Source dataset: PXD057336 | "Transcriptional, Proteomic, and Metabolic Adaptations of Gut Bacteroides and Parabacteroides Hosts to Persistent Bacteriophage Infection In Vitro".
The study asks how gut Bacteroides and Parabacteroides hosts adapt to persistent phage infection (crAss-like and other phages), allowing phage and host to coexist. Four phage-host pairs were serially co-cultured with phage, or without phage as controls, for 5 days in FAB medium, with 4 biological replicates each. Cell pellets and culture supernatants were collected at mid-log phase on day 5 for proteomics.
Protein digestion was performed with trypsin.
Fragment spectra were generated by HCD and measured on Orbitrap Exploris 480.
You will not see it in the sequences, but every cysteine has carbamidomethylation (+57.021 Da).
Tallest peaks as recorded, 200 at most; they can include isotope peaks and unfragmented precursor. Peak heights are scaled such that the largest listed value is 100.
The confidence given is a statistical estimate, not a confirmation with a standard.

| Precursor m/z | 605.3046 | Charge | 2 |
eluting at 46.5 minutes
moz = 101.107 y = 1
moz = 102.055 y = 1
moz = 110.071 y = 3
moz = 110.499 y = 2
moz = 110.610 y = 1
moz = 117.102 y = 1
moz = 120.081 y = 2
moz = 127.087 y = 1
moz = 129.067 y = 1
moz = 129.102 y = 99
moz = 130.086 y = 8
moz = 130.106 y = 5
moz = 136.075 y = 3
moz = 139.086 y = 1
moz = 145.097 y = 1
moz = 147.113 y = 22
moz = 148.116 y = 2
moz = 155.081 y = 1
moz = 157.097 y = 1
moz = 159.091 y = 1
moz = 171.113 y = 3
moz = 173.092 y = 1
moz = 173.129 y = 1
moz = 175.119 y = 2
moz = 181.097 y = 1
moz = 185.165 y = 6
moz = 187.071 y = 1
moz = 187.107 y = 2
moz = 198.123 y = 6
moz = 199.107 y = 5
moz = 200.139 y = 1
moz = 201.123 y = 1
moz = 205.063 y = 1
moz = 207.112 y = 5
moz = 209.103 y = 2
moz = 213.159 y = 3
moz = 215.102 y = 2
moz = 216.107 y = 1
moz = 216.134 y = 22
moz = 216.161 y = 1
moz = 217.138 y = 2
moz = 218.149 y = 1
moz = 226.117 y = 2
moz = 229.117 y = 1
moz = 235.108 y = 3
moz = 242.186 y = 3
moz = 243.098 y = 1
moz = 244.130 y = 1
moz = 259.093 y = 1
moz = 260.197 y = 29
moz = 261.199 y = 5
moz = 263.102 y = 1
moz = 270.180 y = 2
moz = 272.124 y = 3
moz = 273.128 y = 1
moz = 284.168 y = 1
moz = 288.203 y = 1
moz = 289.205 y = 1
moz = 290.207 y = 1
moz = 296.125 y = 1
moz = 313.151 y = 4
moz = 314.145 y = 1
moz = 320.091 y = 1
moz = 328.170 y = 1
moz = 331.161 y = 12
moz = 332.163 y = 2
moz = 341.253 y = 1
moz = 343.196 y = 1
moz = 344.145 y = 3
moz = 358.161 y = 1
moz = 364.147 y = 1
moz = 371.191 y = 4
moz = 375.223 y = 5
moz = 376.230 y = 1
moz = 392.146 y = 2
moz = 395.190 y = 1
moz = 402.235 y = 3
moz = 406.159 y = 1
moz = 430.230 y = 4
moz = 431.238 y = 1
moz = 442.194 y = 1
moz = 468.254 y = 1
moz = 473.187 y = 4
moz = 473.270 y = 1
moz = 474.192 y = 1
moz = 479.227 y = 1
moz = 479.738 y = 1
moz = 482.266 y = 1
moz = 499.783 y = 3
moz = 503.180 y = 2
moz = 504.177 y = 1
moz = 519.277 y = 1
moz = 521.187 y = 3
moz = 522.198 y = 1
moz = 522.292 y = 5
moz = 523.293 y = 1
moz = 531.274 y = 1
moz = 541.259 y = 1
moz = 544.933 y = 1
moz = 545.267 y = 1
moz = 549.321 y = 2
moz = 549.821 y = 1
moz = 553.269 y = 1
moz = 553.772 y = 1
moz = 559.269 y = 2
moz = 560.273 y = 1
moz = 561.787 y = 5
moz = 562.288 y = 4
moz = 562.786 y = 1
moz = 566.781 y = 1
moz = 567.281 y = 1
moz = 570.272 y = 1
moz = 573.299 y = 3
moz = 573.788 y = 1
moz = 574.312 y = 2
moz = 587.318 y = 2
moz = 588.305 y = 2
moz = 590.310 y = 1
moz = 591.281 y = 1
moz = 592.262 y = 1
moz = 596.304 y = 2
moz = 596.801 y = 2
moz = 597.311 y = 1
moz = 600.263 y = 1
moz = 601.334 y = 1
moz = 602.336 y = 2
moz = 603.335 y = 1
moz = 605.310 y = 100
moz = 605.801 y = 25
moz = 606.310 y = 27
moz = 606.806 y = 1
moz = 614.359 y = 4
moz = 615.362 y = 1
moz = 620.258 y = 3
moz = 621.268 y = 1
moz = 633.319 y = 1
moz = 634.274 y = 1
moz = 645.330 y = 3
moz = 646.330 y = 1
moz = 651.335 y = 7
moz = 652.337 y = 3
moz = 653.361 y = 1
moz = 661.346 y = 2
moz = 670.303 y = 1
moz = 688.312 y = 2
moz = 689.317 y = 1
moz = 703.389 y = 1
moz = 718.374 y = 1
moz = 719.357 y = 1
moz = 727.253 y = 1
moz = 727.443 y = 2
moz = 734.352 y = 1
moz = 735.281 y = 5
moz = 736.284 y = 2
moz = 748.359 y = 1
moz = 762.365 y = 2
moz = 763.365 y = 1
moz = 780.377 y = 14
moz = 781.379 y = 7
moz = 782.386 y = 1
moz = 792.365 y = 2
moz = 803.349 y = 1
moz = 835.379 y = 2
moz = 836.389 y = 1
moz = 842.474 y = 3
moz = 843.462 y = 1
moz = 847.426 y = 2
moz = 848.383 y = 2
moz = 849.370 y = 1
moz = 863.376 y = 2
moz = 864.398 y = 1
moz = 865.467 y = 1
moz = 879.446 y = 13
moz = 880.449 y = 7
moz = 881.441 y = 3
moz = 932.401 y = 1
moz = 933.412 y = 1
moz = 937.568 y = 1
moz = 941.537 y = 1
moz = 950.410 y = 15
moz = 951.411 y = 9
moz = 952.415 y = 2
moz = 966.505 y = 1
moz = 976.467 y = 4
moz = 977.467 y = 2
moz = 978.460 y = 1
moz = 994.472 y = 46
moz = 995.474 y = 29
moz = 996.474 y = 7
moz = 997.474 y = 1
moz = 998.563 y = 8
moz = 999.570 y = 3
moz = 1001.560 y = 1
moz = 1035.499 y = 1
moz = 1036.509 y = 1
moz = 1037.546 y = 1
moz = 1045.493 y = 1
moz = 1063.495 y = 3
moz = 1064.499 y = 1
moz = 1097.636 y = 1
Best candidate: SKDVEEFDIK
Estimated confidence: 99%
Theoretical neutral mass: 1208.5925 Da
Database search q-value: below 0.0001
Observed mass: 1208.595 Da
Order not fixed by the main ion series: none
Labelled peaks: 129.102: y1-H2O, 994.472: y8, 995.474: y8 iso1, 260.197: y2, 216.134: b2, 147.113: y1, 950.410: b8, 780.377: y6, 879.446: y7, 331.161: b3, 951.411: b8 iso1, 130.086: y1-NH3, 880.449: y7 iso1, 781.379: y6 iso1, 996.474: y8 iso2, 651.335: y5, 198.123: b2-H2O, 130.106: y1-H2O iso1, 522.292: y4, 375.223: y3, 561.787: y9++, 199.107: b2-NH3, 261.199: y2 iso1, 430.230: b4, 562.288: y9++ iso1, 976.467: y8-H2O, 473.187: internal DVEE, 313.151: b3-H2O, 402.235: a4, 1063.495: b9, 652.337: y5 iso1, 235.108: internal FD-CO, 521.187: internal EEFD, 242.186: y2-H2O, 344.145: internal DVE, 596.304: precursor-H2O++, 688.312: b6, 977.467: y8-H2O iso1, 596.801: precursor-H2O++ iso1, 952.415: b8 iso2, 217.138: b2 iso1, 559.269: b5, 120.081: F immonium, 215.102: internal DV, 835.379: b7, 392.146: internal EFD, 148.116: y1 iso1, 762.365: y6-H2O, 187.107: internal DV-CO, 332.163: b3 iso1, 782.386: y6 iso2, 259.093: internal EE, 1064.499: b9 iso1, 932.401: b8-H2O, 263.102: internal FD, 553.269: y9-NH3++, 560.273: b5 iso1, 523.293: y4 iso1, 562.786: y9++ iso2, 101.107: K immonium, 933.412: b8-H2O iso1, 474.192: internal DVEE iso1, 689.317: b6 iso1, 102.055: E immonium, 229.117: internal VE, 201.123: internal VE-CO, 633.319: y5-H2O, 763.365: y6-H2O iso1, 836.389: b7 iso1, 376.230: y3 iso1, 1036.509: a9 iso1, 541.259: b5-H2O, 1035.499: a9, 244.130: internal KD, 553.772: y9-NH3++ iso1, 343.196: internal KDV, 997.474: y8 iso3, 406.159: internal EEF, 670.303: b6-H2O, 531.274: a5, 358.161: internal VEE
Probable co-eluting peptide: M(ox)GDVM(ox)GDLQGR (2+, m/z 605.76): 175.119: y1, 205.063: b2, 320.091: b3, 588.305: y5, 645.330: y6, 792.365: y7